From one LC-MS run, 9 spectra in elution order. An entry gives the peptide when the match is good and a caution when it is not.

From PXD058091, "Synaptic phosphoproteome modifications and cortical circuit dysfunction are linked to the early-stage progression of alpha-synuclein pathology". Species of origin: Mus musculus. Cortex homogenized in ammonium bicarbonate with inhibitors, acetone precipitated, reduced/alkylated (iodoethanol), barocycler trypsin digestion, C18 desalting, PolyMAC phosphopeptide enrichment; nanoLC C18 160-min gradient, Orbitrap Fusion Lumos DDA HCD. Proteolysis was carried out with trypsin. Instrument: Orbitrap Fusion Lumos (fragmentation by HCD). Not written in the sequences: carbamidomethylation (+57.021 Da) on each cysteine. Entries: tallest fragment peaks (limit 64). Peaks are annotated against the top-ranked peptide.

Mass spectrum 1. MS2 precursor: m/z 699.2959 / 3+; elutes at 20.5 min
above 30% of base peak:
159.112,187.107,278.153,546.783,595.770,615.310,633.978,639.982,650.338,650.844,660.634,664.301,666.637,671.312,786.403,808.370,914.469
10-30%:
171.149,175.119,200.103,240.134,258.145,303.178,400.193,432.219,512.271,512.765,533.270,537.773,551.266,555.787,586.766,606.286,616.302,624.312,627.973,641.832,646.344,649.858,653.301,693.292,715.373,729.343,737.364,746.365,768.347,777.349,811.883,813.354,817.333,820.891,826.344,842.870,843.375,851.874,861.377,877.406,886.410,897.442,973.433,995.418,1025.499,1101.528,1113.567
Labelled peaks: 278.153 (y2 +MK), 808.370 (y8), 664.301 (y12^2+), 400.193 (b3 +ENR), 693.292 (b11^2+), 877.406 (y9-98), 615.310 (y12-98^2+), 671.312 (b6-98), 512.271 (b9-98^2+), 595.770 (b10-98^2+), 666.637 (p-98^3+)
Ranked matches: {"ENRTST(+79.97)PVRS(+79.97)PGGSTMMK": "about even", "ENRTS(+79.97)TPVRS(+79.97)PGGSTMMK": "less likely", "ENRT(+79.97)STPVRS(+79.97)PGGSTMMK": "less likely"}
Too few site-determining ions to place the modification firmly.
From protein: Paralemmin-1 (Palm, Q9Z0P4); Protein's organism: Mus musculus; Observed mass: 2094.866 Da

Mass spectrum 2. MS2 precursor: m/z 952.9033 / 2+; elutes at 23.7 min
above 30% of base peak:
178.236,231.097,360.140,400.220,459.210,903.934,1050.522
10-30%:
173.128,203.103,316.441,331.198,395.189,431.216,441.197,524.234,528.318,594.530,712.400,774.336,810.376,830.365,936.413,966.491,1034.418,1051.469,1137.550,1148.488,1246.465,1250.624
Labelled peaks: 331.198 (y3 +PSK), 810.376 (y7), 1246.465 (y11), 231.097 (b2 +TE), 360.140 (b3 +E), 459.210 (b4 +V), 400.220 (y4-98), 528.318 (y5-98), 712.400 (y7-98), 936.413 (y9-98), 1148.488 (y11-98), 441.197 (b4-18), 203.103 (a2), 431.216 (a4)
Ranked matches: {"TEEVLSPDGS(+79.97)PSKS(+79.97)PSK": "highly likely"}
Error: +3.5 ppm; Matched intensity: 59%; From protein: Gamma-adducin (Add3, Q9QYB5); Protein's organism: Mus musculus; Observed mass: 1903.792 Da; Stretches of unproven order: T1-E2, L5-S6, P7-S10, P11-S14, P15-K17

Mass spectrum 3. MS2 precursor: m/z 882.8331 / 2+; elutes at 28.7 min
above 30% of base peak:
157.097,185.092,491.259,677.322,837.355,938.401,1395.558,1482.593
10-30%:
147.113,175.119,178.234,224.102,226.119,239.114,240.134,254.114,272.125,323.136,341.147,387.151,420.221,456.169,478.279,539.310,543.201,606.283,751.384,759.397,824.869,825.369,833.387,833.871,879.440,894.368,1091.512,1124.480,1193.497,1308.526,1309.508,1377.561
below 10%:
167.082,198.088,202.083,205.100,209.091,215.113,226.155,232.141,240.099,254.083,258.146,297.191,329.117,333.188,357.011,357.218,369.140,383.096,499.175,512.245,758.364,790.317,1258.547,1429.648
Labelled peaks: 175.119 (y1 +R), 232.141 (y2 +G), 333.188 (y3 +T), 420.221 (y4 +S), 491.259 (y5 +A), 606.283 (y6 +D), 677.322 (y7 +A), 837.355 (y8 +C), 938.401 (y9 +T), 1124.480 (y10 +W), 185.092 (b2 +SP), 272.125 (b3 +S), 215.113 (y2-17), 1193.497 (y11-98), 1308.526 (y12-98), 1395.558 (y13-98), 1482.593 (y14-98), 790.317 (y15-98^2+), 167.082 (b2-18), 254.114 (b3-18), 341.147 (b4-18), 456.169 (b5-18), 543.201 (b6-98), 157.097 (a2), 387.151 (int(PSSD))
Ranked matches: {"SPSSDS(+79.97)WTCADASTGR": "almost certain"}
Error: +3.3 ppm; Matched intensity: 60%; From protein: ADP-ribosylation factor GTPase-activating protein 1 (Arfgap1, Q9EPJ9); Protein's organism: Mus musculus; Observed mass: 1763.652 Da; Stretches of unproven order: S1-P2, S4-S6

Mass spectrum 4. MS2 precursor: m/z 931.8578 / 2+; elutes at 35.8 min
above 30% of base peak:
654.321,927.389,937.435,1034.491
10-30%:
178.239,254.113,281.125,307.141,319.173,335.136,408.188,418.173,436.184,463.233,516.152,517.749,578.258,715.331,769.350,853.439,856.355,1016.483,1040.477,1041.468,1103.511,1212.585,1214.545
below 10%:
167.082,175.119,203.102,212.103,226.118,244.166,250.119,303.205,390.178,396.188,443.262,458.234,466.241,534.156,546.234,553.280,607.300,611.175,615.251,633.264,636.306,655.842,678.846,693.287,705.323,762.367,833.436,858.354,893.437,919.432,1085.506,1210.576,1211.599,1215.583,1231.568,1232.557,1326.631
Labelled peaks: 175.119 (y1 +R), 319.173 (y3 +GS), 466.241 (y4 +F), 654.321 (y6 +TS), 769.350 (y7 +D), 937.435 (y9 +PA), 1034.491 (y10 +P), 517.749 (y10^2+), 534.156 (b5), 636.306 (y6-18), 919.432 (y9-18), 1016.483 (y10-18), 1103.511 (y11-98), 1231.568 (y12-98), 335.136 (b4-98), 436.184 (b5-98), 516.152 (b5-18)
Ranked matches: {"(-17.03)-QGS(+79.97)PTQS(+79.97)PPADTSFGSR": "highly likely"}
Error: +4.8 ppm; Matched intensity: 40%; From protein: Regulating synaptic membrane exocytosis protein 1 (Rims1, Q99NE5); Protein's organism: Mus musculus; Observed mass: 1861.701 Da; Stretches of unproven order: Q1-T5, Q6-S7, P9-A10, T12-S13, G15-S16

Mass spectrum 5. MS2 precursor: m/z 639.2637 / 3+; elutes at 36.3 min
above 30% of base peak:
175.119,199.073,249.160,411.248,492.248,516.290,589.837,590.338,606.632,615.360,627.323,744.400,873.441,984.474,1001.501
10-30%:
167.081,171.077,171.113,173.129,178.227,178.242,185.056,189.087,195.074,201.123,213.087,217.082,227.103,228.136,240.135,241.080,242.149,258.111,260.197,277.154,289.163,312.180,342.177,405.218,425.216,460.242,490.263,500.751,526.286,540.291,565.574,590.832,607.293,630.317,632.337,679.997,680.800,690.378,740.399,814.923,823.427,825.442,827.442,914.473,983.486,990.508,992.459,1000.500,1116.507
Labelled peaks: 175.119 (y1 +R), 312.180 (y2 +H), 411.248 (y3 +V), 540.291 (y4 +E), 627.323 (y5 +S), 740.399 (y6 +L), 827.442 (y7 +S), 914.473 (y8 +S), 680.800 (y12^2+), 171.113 (b2 +IG), 405.218 (y7-18^2+), 240.135 (b3-98)
Ranked matches: {"IGS(+79.97)MSDESDSSLSEVHR": "more likely than not", "IGSMS(+79.97)DESDSSLSEVHR": "less likely", "IGSMSDES(+79.97)DSSLSEVHR": "less likely"}
Too few site-determining ions to place the modification firmly.
From protein: Isoform 2 of Kinesin-like protein KIF21A (Kif21a, Q9QXL2-2); Protein's organism: Mus musculus; Observed mass: 1914.769 Da

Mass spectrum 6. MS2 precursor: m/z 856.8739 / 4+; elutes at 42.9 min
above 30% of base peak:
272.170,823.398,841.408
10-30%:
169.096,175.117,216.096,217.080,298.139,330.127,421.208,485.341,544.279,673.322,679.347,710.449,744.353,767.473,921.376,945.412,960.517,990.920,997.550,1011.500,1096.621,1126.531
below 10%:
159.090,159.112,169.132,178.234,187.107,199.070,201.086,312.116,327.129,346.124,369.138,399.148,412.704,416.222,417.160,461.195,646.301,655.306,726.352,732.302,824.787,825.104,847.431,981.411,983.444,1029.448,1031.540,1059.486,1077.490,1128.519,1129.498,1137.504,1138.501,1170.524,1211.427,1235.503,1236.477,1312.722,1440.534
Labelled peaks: 175.117 (y1 +R), 272.170 (y2 +P), 416.222 (y4 +GS), 544.279 (y5 +Q), 673.322 (y6 +E), 744.353 (y7 +A), 841.408 (y8 +P), 421.208 (y8^2+), 187.107 (b2 +VS), 732.302 (b7), 655.306 (y6-18), 726.352 (y7-18), 823.398 (y8-18), 1059.486 (y20-18^2+), 169.096 (b2-18), 298.139 (b3-18), 159.112 (a2), 199.070 (int(SE-18)), 201.086 (int(EA)), 216.096 (int(SQ)), 217.080 (int(SE)), 312.116 (int(EEA-18)), 330.127 (int(EEA)), 346.124 (int(SEE)), 417.160 (int(SEEA)), 159.090 (immonium W)
Ranked matches: {"VSEEAESQQWDTSKGDQVS(+79.97)QNGLPAEQGSPR": "less likely", "VSEEAESQQWDTS(+79.97)KGDQVSQNGLPAEQGSPR": "less likely", "VSEEAESQQWDT(+79.97)SKGDQVSQNGLPAEQGSPR": "less likely", "VSEEAES(+79.97)QQWDTSKGDQVSQNGLPAEQGSPR": "less likely"}
Too few site-determining ions to place the modification firmly.
From protein: Spectrin beta chain, non-erythrocytic 1 (Sptbn1, Q62261); Protein's organism: Mus musculus; Observed mass: 3423.466 Da

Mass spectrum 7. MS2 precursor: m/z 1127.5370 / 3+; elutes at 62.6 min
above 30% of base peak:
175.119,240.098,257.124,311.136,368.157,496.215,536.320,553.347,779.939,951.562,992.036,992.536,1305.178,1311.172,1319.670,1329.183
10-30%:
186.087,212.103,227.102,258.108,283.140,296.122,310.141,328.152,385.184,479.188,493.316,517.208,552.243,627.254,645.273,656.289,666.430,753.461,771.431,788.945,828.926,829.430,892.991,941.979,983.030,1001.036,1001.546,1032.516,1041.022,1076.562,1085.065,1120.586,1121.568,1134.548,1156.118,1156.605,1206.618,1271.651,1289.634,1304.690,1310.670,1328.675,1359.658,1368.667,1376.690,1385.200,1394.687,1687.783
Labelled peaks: 175.119 (y1 +R), 553.347 (y5), 666.430 (y6 +L), 753.461 (y7 +S), 951.562 (y9 +PT), 828.926 (y15^2+), 941.979 (y17^2+ +PE), 1041.022 (y19^2+ +PT), 1368.667 (y26^2+), 258.108 (b2 +EQ), 645.273 (b6), 536.320 (y5-17), 779.939 (y15-98^2+), 892.991 (y17-98^2+), 992.036 (y19-98^2+), 1032.516 (y19-17^2+), 1085.065 (y21-98^2+), 1120.586 (y22-98^2+), 1319.670 (y26-98^2+), 1359.658 (y26-18^2+), 1385.200 (y27-98^2+), 240.098 (b2-18), 311.136 (b3-18), 368.157 (b4-18), 496.215 (b5-18), 627.254 (b6-18), 186.087 (int(GQ)), 227.102 (int(PE)), 257.124 (int(QAG)), 310.141 (int(PET-18)), 328.152 (int(PET)), 385.184 (int(QAGQ)), 829.430 (y15^2+ isotope), 992.536 (y19-98^2+ isotope)
Ranked matches: {"EQAGQMPETAAGEPTPEPPRTSS(+79.97)PTSLPPLAR": "more likely than not", "EQAGQMPETAAGEPTPEPPRTS(+79.97)SPTSLPPLAR": "less likely", "EQAGQMPETAAGEPTPEPPRT(+79.97)SSPTSLPPLAR": "less likely"}
Too few site-determining ions to place the modification firmly.
From protein: Eukaryotic translation initiation factor 4 gamma 3 (Eif4g3, Q80XI3); Protein's organism: Mus musculus; Observed mass: 3379.589 Da

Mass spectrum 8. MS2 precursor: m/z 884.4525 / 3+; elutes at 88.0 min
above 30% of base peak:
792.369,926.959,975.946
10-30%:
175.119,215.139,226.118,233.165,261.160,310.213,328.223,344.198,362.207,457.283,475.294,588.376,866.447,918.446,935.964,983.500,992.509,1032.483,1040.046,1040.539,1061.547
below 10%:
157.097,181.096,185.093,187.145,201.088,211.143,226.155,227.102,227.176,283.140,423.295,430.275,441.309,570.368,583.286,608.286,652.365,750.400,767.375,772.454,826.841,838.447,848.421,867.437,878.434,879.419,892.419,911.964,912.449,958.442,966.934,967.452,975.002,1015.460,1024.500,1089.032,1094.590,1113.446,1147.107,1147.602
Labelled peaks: 175.119 (y1 +R), 608.286 (y5), 792.369 (y7 +PS), 1113.446 (y10 +PGS(+79.97)), 975.946 (y19^2+), 1032.483 (y20^2+ +L), 1089.032 (y21^2+ +L), 261.160 (b2 +FI), 362.207 (b3 +T), 475.294 (b4 +L), 588.376 (b5 +L), 1015.460 (y10-98), 926.959 (y19-98^2+), 966.934 (y19-18^2+), 983.500 (y20-98^2+), 1040.046 (y21-98^2+), 1147.107 (y23-98^2+), 344.198 (b3-18), 457.283 (b4-18), 570.368 (b5-18), 233.165 (a2), 157.097 (int(PS-28)), 185.093 (int(PS)), 187.145 (int(IT-28)), 211.143 (int(LP)), 215.139 (int(IT)), 227.176 (int(LL)), 283.140 (int(PGGA)), 310.213 (int(ITL-18)), 328.223 (int(ITL)), 441.309 (int(ITLL)), 1040.539 (y21-98^2+ isotope), 1147.602 (y23-98^2+ isotope)
Ranked matches: {"FITLLLPGGAQTAVRPGS(+79.97)PSTSNMR": "highly likely"}
Error: +2.1 ppm; Matched intensity: 69%; From protein: Transformation/transcription domain-associated protein (Trrap, A0A1D5RLL4); Protein's organism: Mus musculus; Observed mass: 2650.336 Da; Stretches of unproven order: F1-I2, P7-R15, P16-S18, P19-S20, T21-M24

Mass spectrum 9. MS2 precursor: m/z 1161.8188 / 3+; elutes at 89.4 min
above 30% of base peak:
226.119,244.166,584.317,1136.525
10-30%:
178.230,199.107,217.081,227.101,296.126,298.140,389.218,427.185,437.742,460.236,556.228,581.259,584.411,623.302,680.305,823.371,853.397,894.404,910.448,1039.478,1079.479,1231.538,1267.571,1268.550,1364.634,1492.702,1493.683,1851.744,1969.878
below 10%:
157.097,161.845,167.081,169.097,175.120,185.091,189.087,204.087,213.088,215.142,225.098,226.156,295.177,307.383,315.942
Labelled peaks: 244.166 (y2 +PK), 460.236 (y4 +SE), 623.302 (y5 +Y), 853.397 (y7 +TE), 1039.478 (y8 +W), 1136.525 (y9 +P), 1267.571 (y10 +M), 1492.702 (y12 +PQ), 217.081 (b2 +SE), 226.156 (y2-18), 894.404 (y15-98^2+), 189.087 (a2)
Ranked matches: {"SEGFELYNNSAQNGSPES(+79.97)PQMPWTEYSEPK": "more likely than not", "SEGFELYNNSAQNGS(+79.97)PESPQMPWTEYSEPK": "less likely"}
Too few site-determining ions to place the modification firmly.
From protein: Afadin (Afdn, Q9QZQ1); Protein's organism: Mus musculus; Observed mass: 3482.435 Da